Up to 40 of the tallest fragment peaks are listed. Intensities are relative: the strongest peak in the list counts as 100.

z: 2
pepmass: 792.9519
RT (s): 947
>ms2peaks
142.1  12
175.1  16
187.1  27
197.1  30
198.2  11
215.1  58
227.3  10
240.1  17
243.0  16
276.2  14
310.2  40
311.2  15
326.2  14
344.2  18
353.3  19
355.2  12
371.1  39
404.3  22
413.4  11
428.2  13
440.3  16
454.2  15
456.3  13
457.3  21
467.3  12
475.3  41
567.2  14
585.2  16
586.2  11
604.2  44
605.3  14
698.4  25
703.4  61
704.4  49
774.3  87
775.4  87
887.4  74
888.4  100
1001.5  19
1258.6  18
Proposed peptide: LTLEQLLAVEAGATR (high)
Elemental formula: C69H121N19O23; Intensity explained: 52%; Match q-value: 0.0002; Order not shown by the fragments: L1-T2, L3-E4, G12-A13
Peaks accounted for:
| m/z | ion |
|---|---|
| 774.3 | y8 |
| 887.4 | y9 |
| 703.4 | y7 |
| 215.1 | b2 |
| 604.2 | y6 |
| 475.3 | y5 |
| 310.2 | b3-18 |
| 197.1 | b2-18 |
| 187.1 | a2 |
| 698.4 | b6 |
| 404.3 | y4 |
| 457.3 | b4 |
| 175.1 | y1 |
| 585.2 | b5 |
| 567.2 | b5-18 |
| 276.2 | y2 |
| 605.3 | y6 iso1 |

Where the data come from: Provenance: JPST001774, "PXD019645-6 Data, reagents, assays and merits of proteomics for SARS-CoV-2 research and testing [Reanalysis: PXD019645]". The data also support Vero E6 genome annotation and spectral libraries for DIA and PRM assays of viral proteins. Cell line lysates digested to peptides, analysed on an Orbitrap Fusion Lumos; includes stable isotope labelled and PRM assays; these runs are reprocessed search results. Cleaved with trypsin. Which instrument? Orbitrap Fusion Lumos. Fragments were measured at unit resolution, so match them within 0.5 m/z.